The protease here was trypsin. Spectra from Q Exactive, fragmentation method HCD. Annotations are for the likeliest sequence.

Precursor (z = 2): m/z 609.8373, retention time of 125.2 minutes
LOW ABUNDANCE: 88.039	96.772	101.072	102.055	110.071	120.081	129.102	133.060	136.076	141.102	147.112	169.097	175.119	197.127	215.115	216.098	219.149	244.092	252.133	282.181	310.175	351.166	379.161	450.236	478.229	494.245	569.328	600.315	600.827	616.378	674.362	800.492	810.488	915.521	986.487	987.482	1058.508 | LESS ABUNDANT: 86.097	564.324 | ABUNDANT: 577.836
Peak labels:
  175.12 y1
  616.38 y6
  800.49 y8
  915.52 y9
  215.12 y2-NH3
  577.84 p-CH4SO^2+
  600.83 p-H2O^2+
  86.10 imm(L/I)
  88.04 imm(D)
Hits:
- M[+15.9949]RDAITGLIGR | 0.90
Mods: oxidation on M1 | Formula: C50H91N17O16S | Share of listed intensity explained: 54% | Backbone bonds with an ion: 4 of 10 | Precursor neutral mass: 1217.660 Da | Order taken from the database: M1-R2, A4-I5, T6-G10